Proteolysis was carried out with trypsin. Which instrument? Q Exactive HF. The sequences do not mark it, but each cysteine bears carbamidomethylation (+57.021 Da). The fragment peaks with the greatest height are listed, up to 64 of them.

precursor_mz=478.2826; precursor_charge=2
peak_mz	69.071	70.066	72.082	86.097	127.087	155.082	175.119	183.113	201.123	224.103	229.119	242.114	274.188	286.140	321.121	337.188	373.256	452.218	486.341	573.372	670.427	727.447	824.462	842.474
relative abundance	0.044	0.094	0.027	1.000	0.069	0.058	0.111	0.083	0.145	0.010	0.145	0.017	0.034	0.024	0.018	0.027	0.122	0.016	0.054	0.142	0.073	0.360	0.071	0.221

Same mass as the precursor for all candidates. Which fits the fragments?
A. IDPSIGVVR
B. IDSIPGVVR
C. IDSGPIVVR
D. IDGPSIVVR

D.

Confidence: confident
Matched peaks: 175.12: y1; 274.19: y2; 373.26: y3; 486.34: y4; 573.37: y5; 670.43: y6; 727.45: y7; 842.47: y8; 229.12: b2; 286.14: b3; 824.46: y8-H2O; 452.22: b5-H2O; 201.12: a2; 127.09: internal GP-CO; 155.08: internal GP; 224.10: internal GPS-H2O; 242.11: internal GPS; 70.07: immonium P; 72.08: immonium V; 86.10: immonium L/I